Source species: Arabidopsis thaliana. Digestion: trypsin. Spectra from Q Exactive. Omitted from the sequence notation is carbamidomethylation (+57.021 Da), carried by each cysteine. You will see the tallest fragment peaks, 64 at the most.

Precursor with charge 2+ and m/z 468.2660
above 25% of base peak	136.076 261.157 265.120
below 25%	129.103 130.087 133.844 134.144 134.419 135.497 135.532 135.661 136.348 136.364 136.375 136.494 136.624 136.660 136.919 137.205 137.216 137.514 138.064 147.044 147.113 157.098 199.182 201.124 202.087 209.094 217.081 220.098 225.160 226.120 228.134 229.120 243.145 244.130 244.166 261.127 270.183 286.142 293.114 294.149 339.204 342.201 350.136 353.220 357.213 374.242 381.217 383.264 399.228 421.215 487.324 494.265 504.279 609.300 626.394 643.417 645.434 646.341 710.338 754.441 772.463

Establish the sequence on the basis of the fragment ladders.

The precursor is at m/z 468.2660, its charge is 2+, and its neutral mass is 934.517 Da.

y series from the C-terminal end, starting value H2O + H+ (19.018):
y1 147.113: +128.095 = K
y2 261.157: +114.044 = N
y3 374.242: +113.085 = L/I
y4 487.324: +113.082 = L/I
y 643.417: +156.093 = a gap that may be R, or G + V (this step gives no order)
y 772.463: +129.046 = E
Final y -> MH+: 163.06 = Y

b-ion ladder, read starting at the N-terminus, from a single proton (1.007):
b2 293.114: +292.107 = a gap that may be E + Y (this step gives no order)
b3 350.136: +57.022 = G

Joining the ladders at b 350.136 and y 487.324: 99.07 = V

This spectrum was matched to YEGVILNK, which has a computed mass of 934.512 Da. Note that the steps do not separate L from I.

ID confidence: 99%
Peaks accounted for: 136.076 imm Y; 265.120 a2; 261.157 y2; 643.417 y6; 270.183 internal GVI; 374.242 y3; 129.103 y1-H2O; 293.114 b2; 487.324 y4; 350.136 b3; 772.463 y7; 147.113 y1; 244.166 y4 2+; 130.087 y1-NH3; 286.142 internal EGV; 244.130 y2-NH3; 399.228 internal EGVI; 383.264 internal GVIL; 626.394 y6-NH3; 754.441 y7-H2O; 157.098 internal GV; 357.213 y3-NH3; 243.145 y2-H2O; 228.134 internal LN